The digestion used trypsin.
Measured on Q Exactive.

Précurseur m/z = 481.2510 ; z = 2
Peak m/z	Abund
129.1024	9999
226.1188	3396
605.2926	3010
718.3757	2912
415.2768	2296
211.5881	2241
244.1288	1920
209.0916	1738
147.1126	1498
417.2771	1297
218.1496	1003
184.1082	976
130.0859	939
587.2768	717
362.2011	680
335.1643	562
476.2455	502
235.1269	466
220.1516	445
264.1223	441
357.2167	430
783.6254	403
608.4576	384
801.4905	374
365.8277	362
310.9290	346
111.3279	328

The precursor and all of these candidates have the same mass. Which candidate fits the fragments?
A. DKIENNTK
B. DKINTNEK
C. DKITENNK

(A)
A count of matched b and y ions gives 7 for A, 5 for B and 5 for C.

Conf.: 99%
Marked peaks: 129.1024 [y1-H2O], 130.0859 [y1-NH3], 147.1126 [y1], 226.1188 [b2-H2O], 244.1288 [b2], 357.2167 [b3], 362.2011 [y3], 476.2455 [y4], 587.2768 [y5-H2O], 605.2926 [y5], 718.3757 [y6]